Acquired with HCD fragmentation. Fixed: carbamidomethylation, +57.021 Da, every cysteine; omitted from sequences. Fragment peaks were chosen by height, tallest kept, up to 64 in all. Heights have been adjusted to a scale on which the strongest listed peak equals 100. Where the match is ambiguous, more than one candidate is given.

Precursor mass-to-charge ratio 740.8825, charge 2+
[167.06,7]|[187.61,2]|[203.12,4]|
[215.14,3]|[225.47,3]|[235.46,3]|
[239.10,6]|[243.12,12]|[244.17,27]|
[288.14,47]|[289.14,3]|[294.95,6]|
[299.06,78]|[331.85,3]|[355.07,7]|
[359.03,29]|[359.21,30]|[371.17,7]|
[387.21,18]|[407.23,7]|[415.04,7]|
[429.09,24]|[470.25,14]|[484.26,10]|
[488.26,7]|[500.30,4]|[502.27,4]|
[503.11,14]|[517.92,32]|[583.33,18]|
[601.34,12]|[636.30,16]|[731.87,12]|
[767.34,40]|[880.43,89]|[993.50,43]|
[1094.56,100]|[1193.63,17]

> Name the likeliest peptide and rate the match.
VGMVTIIMNDYPK (very high, 99%)

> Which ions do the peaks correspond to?
215.14 int(TI)
244.17 y2
288.14 b3
359.21 a4
387.21 b4
407.23 y3
470.25 b5-18
488.26 b5
583.33 b6-18
601.34 b6
636.30 y5
731.87 precursor-18^2+
767.34 y6
880.43 y7
993.50 y8
1094.56 y9
1193.63 y10